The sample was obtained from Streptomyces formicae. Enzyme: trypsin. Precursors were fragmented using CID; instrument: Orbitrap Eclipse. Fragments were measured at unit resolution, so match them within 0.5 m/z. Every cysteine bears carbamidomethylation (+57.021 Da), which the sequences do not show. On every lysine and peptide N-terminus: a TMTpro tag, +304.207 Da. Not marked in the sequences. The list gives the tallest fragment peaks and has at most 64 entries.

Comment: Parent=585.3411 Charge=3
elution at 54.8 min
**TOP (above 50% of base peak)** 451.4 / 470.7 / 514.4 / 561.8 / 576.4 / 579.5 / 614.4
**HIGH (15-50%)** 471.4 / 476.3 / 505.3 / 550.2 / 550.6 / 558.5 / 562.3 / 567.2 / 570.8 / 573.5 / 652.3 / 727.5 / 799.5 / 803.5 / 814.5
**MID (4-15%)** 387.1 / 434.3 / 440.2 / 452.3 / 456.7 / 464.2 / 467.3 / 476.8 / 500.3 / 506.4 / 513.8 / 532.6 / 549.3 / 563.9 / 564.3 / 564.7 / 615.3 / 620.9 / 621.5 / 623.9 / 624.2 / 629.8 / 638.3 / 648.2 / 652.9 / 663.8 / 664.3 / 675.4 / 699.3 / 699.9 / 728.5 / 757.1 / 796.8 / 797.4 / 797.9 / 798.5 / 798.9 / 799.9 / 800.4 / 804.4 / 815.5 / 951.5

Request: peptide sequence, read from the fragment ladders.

Since the precursor at m/z 585.3411 has charge 3+, its neutral mass is 1753.001 Da.

y-ion ladder, read starting at the C-terminus, from H2O plus a proton (19.018):
y1 451.4: +432.4 = K(+304.21)
y2 614.4: +163.0 = Y
y3 727.5: +113.1 = L/I
y4 814.5: +87.0 = S
y5 951.5: +137.0 = H
Interval from the last y ion to the full peptide (MH+): 802.5 = a gap, left open

The b series is read from the N-terminus and starts from a proton (1.007):
b2 562.3: +561.3 = possibly A + W, or C(+57.02) + P, or E + Q, or R + T, after taking off the terminal +304.21 (order not shown)
b3 675.4: +113.1 = L/I
b4 803.5: +128.1 = Q

That gives {561.3}LQHSLYK; these steps do not settle the rest. L stands for leucine or isoleucine, which have the same mass.

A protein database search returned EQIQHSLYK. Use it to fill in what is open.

The gap of 561.3 is [TMTpro]-EQ, calculated 561.308.
The peptide's calculated mass is 1753.002 Da.

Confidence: near certain, 99%
Matched peaks: 451.4: y1 | 452.3: y1+i | 470.7: b5²⁺ | 476.3: y5²⁺ | 505.3: b6-H2O²⁺ | 514.4: b6²⁺ | 561.8: b7-H2O²⁺ | 562.3: b2 | 570.8: b7²⁺ | 579.5: precursor-H2O³⁺ | 614.4: y2 | 615.3: y2+i | 652.3: b8²⁺ | 675.4: b3 | 727.5: y3 | 728.5: y3+i | 803.5: b4 | 804.4: b4+i | 814.5: y4 | 815.5: y4+i | 951.5: y5